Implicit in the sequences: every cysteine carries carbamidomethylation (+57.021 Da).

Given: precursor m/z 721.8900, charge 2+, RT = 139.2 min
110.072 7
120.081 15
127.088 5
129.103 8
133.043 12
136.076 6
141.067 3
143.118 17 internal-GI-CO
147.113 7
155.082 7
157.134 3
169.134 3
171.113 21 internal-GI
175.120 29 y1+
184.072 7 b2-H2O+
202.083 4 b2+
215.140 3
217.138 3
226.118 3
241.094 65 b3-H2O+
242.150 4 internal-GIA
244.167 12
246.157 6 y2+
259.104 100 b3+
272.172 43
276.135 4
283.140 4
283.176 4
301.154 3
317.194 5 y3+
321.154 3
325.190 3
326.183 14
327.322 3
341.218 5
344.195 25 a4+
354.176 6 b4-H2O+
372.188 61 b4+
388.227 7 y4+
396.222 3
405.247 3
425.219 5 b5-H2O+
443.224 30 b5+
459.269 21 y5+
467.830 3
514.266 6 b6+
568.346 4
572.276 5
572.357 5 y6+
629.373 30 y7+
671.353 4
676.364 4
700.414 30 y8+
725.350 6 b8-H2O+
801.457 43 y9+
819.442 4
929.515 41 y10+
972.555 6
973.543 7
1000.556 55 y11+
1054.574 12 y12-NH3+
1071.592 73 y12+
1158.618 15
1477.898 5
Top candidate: [+43.0058]-GTGIAAQTAGIAAAAR
Estimated confidence: confident
Alternatives: -
Modifications: carbamylation on the N-terminus
Elemental formula: C59H103N21O21
Monoisotopic mass: 1441.7637 Da
Share of listed intensity explained: 74%
Order not shown by the fragments: G1-T2

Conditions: Taxonomy: Homo sapiens. Conditions of this sample: strain: HEK293T; material: cells; method: Q Exactive, data-dependent MS/MS. The proteins underwent trypsin digestion. Fragmentation | HCD.